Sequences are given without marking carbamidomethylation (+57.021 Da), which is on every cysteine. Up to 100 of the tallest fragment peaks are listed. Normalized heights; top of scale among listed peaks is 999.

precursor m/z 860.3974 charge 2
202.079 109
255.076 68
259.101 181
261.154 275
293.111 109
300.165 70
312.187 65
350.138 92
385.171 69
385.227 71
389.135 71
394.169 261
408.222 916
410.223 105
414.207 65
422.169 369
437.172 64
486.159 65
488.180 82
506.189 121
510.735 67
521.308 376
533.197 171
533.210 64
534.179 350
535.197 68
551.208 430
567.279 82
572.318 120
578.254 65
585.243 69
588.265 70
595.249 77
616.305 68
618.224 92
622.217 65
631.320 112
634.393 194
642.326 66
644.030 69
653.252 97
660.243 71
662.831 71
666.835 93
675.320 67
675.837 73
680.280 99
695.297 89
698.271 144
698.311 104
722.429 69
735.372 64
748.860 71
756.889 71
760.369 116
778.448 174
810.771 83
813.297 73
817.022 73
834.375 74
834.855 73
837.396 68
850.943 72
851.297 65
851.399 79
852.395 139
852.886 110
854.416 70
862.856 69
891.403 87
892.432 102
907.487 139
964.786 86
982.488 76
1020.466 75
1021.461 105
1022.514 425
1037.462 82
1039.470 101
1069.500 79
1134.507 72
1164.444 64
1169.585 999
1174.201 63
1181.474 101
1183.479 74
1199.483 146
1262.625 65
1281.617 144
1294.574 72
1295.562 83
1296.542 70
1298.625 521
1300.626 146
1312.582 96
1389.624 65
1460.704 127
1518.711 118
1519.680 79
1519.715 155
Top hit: NSGYEFDEGSIIFNK
Confidence in the match: near certain
Calculated mass: 1718.7788 Da | Precursor error: +0.9 ppm | Explained intensity: 56% | Backbone bonds with an ion: 11 of 14 | Source protein: ATP synthase F(1) complex subunit gamma, mitochondrial (ATP5F1C, P36542) | Residues: 175-189 | Taxon: Homo sapiens | Measured neutral mass: 1718.780 Da
Assignments: b2 (202.079); b3 (259.101); y2 (261.154); internal-YE (293.111); a4 (394.169); y3 (408.222); b4 (422.169); y4 (521.308); b5-H2O (533.197); b5-NH3 (534.179); b5 (551.208); y5 (634.393); b6-H2O (680.280); b6 (698.271); y7 (778.448); b7 (813.297); precursor-H2O(2+) (851.399); y8 (907.487); y9 (1022.514); y10 (1169.585); b11-H2O (1181.474); b11 (1199.483); y11-NH3 (1281.617); b12-H2O (1294.574); b12-NH3 (1295.562); y11 (1298.625); b12 (1312.582); y13 (1518.711); y13 M+1 (1519.715)

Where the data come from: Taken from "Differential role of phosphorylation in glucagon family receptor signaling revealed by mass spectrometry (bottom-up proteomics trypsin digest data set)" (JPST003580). The material is from Homo sapiens. Experimental condition: strain: FreeStyle 293-F; material: cells; treatment: glucagon (1-29); dose: 1 µM; time: 10 min. The peptides result from digestion with trypsin.